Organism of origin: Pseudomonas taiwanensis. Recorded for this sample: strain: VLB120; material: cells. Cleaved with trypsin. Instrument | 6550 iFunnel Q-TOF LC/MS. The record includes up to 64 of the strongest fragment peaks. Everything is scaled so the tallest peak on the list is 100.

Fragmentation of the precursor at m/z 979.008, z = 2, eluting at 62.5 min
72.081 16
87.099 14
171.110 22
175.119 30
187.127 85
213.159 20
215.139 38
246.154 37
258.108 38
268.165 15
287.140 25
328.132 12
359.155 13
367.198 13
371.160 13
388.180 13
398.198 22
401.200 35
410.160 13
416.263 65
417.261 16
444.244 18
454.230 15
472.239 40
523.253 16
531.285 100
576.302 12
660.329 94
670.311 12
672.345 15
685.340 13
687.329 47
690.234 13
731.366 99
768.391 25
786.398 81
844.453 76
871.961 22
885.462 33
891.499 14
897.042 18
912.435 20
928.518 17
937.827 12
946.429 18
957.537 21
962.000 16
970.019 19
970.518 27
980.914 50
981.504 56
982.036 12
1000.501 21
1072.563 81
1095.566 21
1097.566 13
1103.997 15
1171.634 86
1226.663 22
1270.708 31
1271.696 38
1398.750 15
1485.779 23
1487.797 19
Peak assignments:
| m/z | ion |
|---|---|
| 72.081 | imm V |
| 175.119 | y_1 |
| 215.139 | b_2 |
| 246.154 | y_2 |
| 258.108 | internal GEA |
| 401.200 | b_4 |
| 416.263 | y_4 |
| 444.244 | a_5 |
| 454.230 | b_5-H2O |
| 472.239 | b_5 |
| 531.285 | y_5 |
| 660.329 | y_6 |
| 670.311 | b_7-NH3 |
| 687.329 | b_7 |
| 731.366 | y_7 |
| 768.391 | b_8-H2O |
| 786.398 | b_8 |
| 844.453 | y_8 |
| 871.961 | y_17^2 |
| 885.462 | b_9 |
| 957.537 | y_9 |
| 970.019 | parent-H2O^2 |
| 970.518 | parent-NH3^2 |
| 1000.501 | b_10 |
| 1072.563 | y_10 |
| 1095.566 | b_11-H2O |
| 1171.634 | y_11 |
| 1226.663 | b_12 |
| 1270.708 | y_12 |
| 1398.750 | y_13 |
| 1485.779 | y_14 |
Likeliest peptide: TLGEASQVVDLLAEN(+0.98)GLAR
How sure: very high, 99%
Calculated mass: 1956.0164 Da | Cleavages seen: 15 of 18 | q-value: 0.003 | Source protein: Phosphoenolpyruvate synthase (ppsA, A0ABR6VF47) | Measured neutral mass: 1956.001 Da | Order not shown by the fragments: T1-L2, G3-E4, G16-L17